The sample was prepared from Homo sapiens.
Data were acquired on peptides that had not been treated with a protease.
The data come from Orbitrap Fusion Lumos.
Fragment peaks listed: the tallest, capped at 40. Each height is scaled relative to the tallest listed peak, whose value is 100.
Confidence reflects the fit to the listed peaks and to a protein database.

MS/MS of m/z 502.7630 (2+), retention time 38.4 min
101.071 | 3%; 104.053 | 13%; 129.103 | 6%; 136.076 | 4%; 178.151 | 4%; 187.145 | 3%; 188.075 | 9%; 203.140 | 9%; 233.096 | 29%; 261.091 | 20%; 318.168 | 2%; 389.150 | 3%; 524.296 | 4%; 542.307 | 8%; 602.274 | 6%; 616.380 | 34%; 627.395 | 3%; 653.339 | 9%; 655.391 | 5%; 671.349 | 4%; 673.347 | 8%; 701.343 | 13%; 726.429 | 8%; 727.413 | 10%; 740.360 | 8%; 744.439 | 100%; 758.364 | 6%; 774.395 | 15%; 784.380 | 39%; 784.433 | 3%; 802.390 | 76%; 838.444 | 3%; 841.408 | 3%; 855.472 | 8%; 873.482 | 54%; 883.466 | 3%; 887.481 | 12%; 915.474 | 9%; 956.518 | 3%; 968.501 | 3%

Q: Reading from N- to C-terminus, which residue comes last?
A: A (alanine).

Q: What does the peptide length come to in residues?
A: A total of 9 residues.

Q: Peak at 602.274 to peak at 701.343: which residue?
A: The interval measures 99.069 and matches valine (V), residue mass 99.068.

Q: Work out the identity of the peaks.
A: 203.140 [y2]; 616.380 [y6]; 744.439 [y7]; 873.482 [y8]; 261.091 [b2]; 389.150 [b3]; 602.274 [b5]; 701.343 [b6]; 802.390 [b7]; 915.474 [b8]; 726.429 [y7-H2O]; 727.413 [y7-NH3]; 855.472 [y8-H2O]; 784.380 [b7-H2O]; 233.096 [a2]; 673.347 [a6]; 774.395 [a7]; 887.481 [a8]; 101.071 [Imm-Q]; 104.053 [Imm-M]

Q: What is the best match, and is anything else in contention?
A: MEQGRVTIA (99%)

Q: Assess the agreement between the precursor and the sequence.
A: Theoretical m/z 502.7633; mass error -0.6 ppm.

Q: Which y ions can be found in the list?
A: y2, y6, y7 and y8.

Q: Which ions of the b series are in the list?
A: b2, b3, b5, b6, b7 and b8.